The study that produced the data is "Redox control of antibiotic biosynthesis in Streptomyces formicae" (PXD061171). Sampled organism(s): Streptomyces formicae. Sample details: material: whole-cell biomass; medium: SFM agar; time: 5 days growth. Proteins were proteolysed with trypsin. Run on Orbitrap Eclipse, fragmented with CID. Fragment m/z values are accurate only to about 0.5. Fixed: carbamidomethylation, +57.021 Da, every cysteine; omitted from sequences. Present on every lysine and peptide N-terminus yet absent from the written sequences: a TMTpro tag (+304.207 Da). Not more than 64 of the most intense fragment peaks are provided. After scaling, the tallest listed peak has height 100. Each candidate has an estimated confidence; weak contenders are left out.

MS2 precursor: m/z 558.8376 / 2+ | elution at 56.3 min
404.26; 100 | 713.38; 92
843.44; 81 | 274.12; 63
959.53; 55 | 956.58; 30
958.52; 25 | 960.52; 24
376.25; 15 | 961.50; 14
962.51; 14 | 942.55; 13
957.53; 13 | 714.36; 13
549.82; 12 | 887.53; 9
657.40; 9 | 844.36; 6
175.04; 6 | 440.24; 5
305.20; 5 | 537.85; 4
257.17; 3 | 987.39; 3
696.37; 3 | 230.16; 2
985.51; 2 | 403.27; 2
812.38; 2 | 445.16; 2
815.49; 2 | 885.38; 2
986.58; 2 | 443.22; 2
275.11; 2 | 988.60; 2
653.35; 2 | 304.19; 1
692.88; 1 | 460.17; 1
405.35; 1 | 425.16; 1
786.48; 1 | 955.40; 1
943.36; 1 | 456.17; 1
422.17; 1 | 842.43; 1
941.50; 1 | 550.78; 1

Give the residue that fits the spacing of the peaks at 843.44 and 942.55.
The residue mass of valine (V) is 99.07, which matches the gap of 99.11.

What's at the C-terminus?
Arginine (R).

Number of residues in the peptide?
It has 8 residues.

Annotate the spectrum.
m/z 175.04: y1
m/z 274.12: y2
m/z 403.27: y3
m/z 713.38: y7
m/z 404.26: b1
m/z 657.40: b4
m/z 843.44: b6
m/z 942.55: b7
m/z 257.17: y2-NH3
m/z 443.22: y4-NH3
m/z 376.25: a1
m/z 815.49: a6
m/z 549.82: precursor-H2O²⁺
m/z 405.35: b1 isotope
m/z 844.36: b6 isotope
m/z 943.36: b7 isotope

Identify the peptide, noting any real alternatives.
VPGVGEVR, 98%

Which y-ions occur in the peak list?
y1, y2, y3 and y7.

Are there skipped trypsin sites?
None.

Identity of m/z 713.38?
m/z 713.38 corresponds to y7, i.e. the last 7 residues (PGVGEVR), charge 1+.